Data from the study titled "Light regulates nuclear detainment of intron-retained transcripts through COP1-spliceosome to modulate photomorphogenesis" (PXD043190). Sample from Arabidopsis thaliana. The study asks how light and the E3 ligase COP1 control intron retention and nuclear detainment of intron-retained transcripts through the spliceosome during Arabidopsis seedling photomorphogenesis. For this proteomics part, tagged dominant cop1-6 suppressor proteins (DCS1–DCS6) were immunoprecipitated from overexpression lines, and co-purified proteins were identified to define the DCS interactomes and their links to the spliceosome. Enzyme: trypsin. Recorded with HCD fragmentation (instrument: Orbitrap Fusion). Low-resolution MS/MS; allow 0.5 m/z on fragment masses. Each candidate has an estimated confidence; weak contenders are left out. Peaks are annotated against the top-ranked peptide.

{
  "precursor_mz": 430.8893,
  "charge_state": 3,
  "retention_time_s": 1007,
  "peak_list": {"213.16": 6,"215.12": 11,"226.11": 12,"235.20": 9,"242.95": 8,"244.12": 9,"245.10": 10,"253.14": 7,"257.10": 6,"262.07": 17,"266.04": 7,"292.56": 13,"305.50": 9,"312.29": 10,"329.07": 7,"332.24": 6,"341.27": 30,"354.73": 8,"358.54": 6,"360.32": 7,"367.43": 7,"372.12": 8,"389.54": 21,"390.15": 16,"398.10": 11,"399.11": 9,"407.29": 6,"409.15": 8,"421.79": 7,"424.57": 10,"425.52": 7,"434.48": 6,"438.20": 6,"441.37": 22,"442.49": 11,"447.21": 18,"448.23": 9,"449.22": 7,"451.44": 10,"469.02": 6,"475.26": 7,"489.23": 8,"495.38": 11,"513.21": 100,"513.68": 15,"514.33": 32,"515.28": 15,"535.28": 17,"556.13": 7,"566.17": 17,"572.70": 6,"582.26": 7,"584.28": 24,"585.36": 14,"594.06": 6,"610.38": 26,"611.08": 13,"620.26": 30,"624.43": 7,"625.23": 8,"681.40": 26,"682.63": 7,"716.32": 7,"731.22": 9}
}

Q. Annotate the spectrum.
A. y2 at 262.07, y3 at 390.15, y5 at 584.28, y6 at 681.40, b4 at 398.10, b5 at 513.21, b9++ at 451.44, y2-H2O at 244.12, y2-NH3 at 245.10, b3 or y6++ at 341.27, y4 or y8++ at 447.21, b6 or y11++ at 610.38

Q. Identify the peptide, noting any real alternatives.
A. ALRGDPPHGQDK (firm)

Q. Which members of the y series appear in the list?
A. y2, y3, y5 and y6.

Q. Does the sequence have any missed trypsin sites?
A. The missed-cleavage count is 1, with no cut after R3.